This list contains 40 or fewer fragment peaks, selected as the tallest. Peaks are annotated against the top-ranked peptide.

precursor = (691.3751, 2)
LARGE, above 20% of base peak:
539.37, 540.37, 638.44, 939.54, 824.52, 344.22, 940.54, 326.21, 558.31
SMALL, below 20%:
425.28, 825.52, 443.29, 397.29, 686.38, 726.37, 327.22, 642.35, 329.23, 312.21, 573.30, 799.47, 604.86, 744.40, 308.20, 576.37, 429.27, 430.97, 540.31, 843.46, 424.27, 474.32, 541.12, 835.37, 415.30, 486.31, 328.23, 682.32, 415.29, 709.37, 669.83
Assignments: 312.21 y3-NH3 | 326.21 b3-H2O | 329.23 y3 | 344.22 b3 | 415.30 a4 | 424.27 y4-H2O | 425.28 b4-H2O or y4-NH3 | 443.29 b4 | 539.37 y5 | 558.31 b5 | 576.37 y10^2+ | 638.44 y6 | 726.37 b6-H2O | 744.40 b6 | 824.52 y7 | 825.52 y7 M+1 | 843.46 b7 | 939.54 y8 | 940.54 b8
Call: ETLVDWVPIGPR
Match probability: 99%
Modified residues: none | Theoretical neutral mass: 1380.7402 Da | Error: -3.3 ppm | Matched intensity: 70% | Backbone bonds with an ion: 8 of 11 | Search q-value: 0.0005 | Protein: Vesicular-fusion protein SEC18 (SEC18, P18759) | Position in protein: 627-638 | Species: Saccharomyces cerevisiae | Termini: one end was not made by the enzyme

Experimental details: Sample organism: Saccharomyces cerevisiae. Sample details: strain: BY4741; material: isolated vacuoles; genotype: vps35 deletion; time: stationary phase. Proteins were digested with trypsin. The fragment scans are low resolution (about ±0.5 m/z).